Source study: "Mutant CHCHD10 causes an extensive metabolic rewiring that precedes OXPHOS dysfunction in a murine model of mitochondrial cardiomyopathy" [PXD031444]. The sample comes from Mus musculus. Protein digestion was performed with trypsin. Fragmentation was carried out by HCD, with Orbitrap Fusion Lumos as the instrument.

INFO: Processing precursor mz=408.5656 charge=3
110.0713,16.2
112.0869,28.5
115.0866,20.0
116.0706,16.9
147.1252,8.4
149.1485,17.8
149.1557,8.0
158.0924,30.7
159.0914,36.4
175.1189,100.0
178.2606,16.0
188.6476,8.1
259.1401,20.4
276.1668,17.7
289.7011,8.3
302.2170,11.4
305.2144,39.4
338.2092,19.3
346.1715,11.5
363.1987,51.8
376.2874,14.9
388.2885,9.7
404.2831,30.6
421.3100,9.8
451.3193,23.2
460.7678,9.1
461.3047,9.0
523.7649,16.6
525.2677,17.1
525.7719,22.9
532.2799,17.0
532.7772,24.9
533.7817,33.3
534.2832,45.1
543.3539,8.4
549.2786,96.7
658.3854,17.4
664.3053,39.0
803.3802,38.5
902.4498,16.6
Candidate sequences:
  [+304.2071]-VRDWSTR 99%
Modifications: a TMTpro tag on the N-terminus; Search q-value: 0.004; Measured neutral mass: 1222.675 Da
Assigned peaks:
112.0869	R-NH3 immonium
158.0924	y_1-NH3
159.0914	W immonium
175.1189	y_1
259.1401	y_2-NH3
276.1668	y_2
305.2144	tag ion
338.2092	b_3(2+)
346.1715	y_3-NH3
363.1987	y_3
376.2874	a_1
404.2831	b_1
543.3539	b_2-NH3
549.2786	y_4
658.3854	b_3-NH3
664.3053	y_5
803.3802	y_6-NH3